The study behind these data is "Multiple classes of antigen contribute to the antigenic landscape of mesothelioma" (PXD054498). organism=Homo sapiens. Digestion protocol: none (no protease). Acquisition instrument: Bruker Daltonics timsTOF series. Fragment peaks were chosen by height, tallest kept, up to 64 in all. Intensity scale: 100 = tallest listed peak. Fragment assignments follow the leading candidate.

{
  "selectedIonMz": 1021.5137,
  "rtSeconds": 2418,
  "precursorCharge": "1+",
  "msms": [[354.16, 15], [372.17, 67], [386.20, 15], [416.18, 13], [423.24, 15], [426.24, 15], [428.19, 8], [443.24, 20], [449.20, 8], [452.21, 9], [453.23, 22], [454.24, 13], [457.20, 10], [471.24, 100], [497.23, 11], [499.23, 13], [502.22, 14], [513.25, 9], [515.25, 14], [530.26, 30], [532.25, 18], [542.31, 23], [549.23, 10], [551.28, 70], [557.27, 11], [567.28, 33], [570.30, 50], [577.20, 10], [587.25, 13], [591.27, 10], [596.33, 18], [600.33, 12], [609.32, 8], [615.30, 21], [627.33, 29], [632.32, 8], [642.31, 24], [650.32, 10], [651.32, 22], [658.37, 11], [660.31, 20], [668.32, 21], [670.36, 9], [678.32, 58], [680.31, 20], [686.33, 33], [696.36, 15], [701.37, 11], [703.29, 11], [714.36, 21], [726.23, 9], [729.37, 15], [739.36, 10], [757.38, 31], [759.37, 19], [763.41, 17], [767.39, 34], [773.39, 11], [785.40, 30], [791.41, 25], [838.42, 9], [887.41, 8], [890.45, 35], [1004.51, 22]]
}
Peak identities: b3 (372.17); a4 (443.24); y5 (452.21); b4 (471.24); a5 (542.31); y6 (551.28); b5 (570.30); b6-H2O (609.32); b6 (627.33); y7-H2O (632.32); b7 (714.36); b8-H2O (767.39); b8 (785.40); b9-H2O (838.42)
Best match: EELVVGSAAF, probability 0.99
Mods: none; Molecular formula: C46H72N10O16; Calculated mass: 1020.5128 Da; Error: -6.2 ppm; Matched intensity: 36%; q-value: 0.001; Protein's organism: Homo sapiens; Residues whose order the peaks leave open: E1-L3, A9-F10